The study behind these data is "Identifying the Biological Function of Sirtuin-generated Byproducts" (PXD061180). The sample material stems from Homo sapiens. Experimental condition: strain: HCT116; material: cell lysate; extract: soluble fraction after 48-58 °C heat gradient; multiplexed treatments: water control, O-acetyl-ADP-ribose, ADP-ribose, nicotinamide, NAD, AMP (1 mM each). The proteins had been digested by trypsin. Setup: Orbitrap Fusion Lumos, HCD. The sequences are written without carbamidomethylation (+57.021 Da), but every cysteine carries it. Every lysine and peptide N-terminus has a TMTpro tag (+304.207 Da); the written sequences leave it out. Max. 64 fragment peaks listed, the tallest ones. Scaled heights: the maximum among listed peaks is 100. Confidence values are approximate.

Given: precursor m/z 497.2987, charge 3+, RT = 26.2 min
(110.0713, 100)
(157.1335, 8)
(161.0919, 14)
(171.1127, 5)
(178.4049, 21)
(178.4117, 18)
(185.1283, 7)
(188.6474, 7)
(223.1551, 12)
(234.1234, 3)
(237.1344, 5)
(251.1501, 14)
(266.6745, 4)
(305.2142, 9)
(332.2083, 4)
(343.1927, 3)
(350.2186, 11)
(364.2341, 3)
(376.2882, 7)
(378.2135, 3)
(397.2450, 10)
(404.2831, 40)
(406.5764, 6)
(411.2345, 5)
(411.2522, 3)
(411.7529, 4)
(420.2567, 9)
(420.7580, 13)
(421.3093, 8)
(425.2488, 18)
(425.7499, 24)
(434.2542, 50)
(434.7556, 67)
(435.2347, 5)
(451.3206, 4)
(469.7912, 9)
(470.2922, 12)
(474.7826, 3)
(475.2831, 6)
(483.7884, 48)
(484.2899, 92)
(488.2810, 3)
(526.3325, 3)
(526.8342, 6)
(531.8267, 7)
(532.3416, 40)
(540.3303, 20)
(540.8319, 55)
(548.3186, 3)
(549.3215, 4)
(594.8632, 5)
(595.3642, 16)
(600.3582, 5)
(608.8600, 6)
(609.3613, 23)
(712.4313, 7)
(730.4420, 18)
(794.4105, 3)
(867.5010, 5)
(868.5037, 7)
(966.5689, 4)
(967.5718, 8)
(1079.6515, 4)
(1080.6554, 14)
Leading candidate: VQPTHVIHLAA
Assignment confidence: 99%
Other candidates: n/a
PTMs: only the fixed ones; Error: +0.4 ppm; Share of listed intensity explained: 48%; Bonds covered: 8 of 10; Source protein: GDP-L-fucose synthase (GFUS, Q13630); Protein positions: 61-71; Stretches of unproven order: P3-T4
Peaks accounted for:
161.0919  y2
411.2345  y4
404.2831  b1
532.3416  b2
730.4420  b4
867.5010  b5
434.2542  b5++
966.5689  b6
483.7884  b6++
1079.6515  b7
540.3303  b7++
608.8600  b8++
712.4313  b4-H2O
425.2488  b5-H2O++
474.7826  b6-H2O++
376.2882  a1
157.1335  internal-LA-CO
185.1283  internal-LA
223.1551  internal-IH-CO
237.1344  internal-HV
251.1501  internal-IH
350.2186  internal-HVI
364.2341  internal-IHL
435.2347  internal-PTHV
548.3186  internal-PTHVI
110.0713  Imm-H
305.2142  intact tag